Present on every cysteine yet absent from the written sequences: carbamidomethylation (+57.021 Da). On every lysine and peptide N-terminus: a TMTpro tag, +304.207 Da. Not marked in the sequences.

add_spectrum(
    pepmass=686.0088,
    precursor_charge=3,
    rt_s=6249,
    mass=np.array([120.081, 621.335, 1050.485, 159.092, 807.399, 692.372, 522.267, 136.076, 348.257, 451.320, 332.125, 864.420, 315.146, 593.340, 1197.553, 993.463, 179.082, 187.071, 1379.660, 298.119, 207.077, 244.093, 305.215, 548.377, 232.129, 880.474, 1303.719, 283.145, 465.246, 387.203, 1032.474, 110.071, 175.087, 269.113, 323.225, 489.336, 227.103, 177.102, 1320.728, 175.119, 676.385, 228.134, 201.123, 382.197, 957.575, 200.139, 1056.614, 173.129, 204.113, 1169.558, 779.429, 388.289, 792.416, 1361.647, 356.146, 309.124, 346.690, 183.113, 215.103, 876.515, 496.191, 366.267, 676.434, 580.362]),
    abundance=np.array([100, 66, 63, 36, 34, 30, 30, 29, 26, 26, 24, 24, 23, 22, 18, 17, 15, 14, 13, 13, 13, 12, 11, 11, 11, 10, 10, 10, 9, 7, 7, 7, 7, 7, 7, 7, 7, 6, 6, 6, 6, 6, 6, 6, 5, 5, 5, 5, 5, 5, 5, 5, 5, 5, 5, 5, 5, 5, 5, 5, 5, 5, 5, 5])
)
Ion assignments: 232.129 [y2 +VN], 465.246 [b1 +C], 522.267 [b2 +G], 621.335 [b3 +V], 692.372 [b4 +A], 807.399 [b5 +D], 864.420 [b6 +G], 993.463 [b7 +E], 1050.485 [b8 +G], 1197.553 [b9 +F], 215.103 [y2-NH3], 1032.474 [b8-H2O], 1379.660 [b11-H2O], 593.340 [a3], 1169.558 [a9], 173.129 [int. LS-CO], 183.113 [int. LS-H2O], 187.071 [int. AD], 200.139 [int. QV-CO], 201.123 [int. LS], 228.134 [int. QV], 244.093 [int. ADG], 315.146 [int. WQ], 387.203 [int. SIW], 120.081 [F immonium], 159.092 [W immonium], 305.215 [tag ion]
Possible identities:
  CGVADGEGFLSIWQVN [almost certain]
Modified residues: only the fixed ones
Chemical formula: C85[13C]7H139N21[15N]2O28S
Calculated mass: 2055.0056 Da
Share of listed intensity explained: 64%
Measured neutral mass: 2055.005 Da
Cleavage: one end was not made by the enzyme
Residues the ladder does not order: L10-Q14, V15-N16

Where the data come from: Source organism: Rattus norvegicus. Conditions of this sample: material: hippocampus; time: aged (70 weeks old at start); tmt mix: ethanol gavage and water gavage rats; fraction: 3. The protease used was trypsin. Instrument: Q Exactive HF.